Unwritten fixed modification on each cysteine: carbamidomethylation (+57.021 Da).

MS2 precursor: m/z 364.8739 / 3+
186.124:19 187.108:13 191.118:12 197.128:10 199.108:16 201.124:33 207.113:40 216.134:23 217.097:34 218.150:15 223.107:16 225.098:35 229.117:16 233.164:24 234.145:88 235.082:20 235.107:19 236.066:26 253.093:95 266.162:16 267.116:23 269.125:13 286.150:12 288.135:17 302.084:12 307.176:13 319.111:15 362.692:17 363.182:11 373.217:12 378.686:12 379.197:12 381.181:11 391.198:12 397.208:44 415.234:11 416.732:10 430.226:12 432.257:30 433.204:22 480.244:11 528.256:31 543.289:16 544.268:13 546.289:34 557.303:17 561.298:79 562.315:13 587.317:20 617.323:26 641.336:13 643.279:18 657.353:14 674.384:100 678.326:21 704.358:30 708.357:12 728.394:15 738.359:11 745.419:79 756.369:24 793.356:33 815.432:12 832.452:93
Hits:
1. IFSALEREK - 0.99
Monoisotopic mass: 1091.5975 Da | Backbone bonds with an ion: 5 of 8 | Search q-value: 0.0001 | Measured neutral mass: 1091.600 Da
Interpreted peaks:
186.124 19 ?
187.108 13 ?
191.118 12 ?
197.128 10 ?
199.108 16 ?
201.124 33 ?
207.113 40 ?
216.134 23 ?
217.097 34 ?
218.150 15 ?
223.107 16 ?
225.098 35 ?
229.117 16 ?
233.164 24 a_2
234.145 88 ?
235.082 20 ?
235.107 19 ?
236.066 26 ?
253.093 95 ?
266.162 16 ?
267.116 23 ?
269.125 13 ?
286.150 12 ?
288.135 17 ?
302.084 12 ?
307.176 13 ?
319.111 15 ?
362.692 17 ?
363.182 11 ?
373.217 12 y_6++
378.686 12 ?
379.197 12 ?
381.181 11 ?
391.198 12 ?
397.208 44 ?
415.234 11 y_3-NH3
416.732 10 y_7++
430.226 12 ?
432.257 30 y_3
433.204 22 ?
480.244 11 ?
528.256 31 ?
543.289 16 y_4-H2O
544.268 13 y_4-NH3
546.289 34 ?
557.303 17 ?
561.298 79 y_4
562.315 13 ?
587.317 20 ?
617.323 26 ?
641.336 13 ?
643.279 18 ?
657.353 14 y_5-NH3
674.384 100 y_5
678.326 21 ?
704.358 30 ?
708.357 12 ?
728.394 15 y_6-NH3
738.359 11 ?
745.419 79 y_6
756.369 24 ?
793.356 33 ?
815.432 12 y_7-NH3
832.452 93 y_7

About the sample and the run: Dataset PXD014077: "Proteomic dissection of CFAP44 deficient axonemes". Species of origin: Leishmania mexicana MHOM/GT/2001/U1103. The peptides result from digestion with trypsin. Spectra were acquired by HCD fragmentation; the instrument was Q Exactive.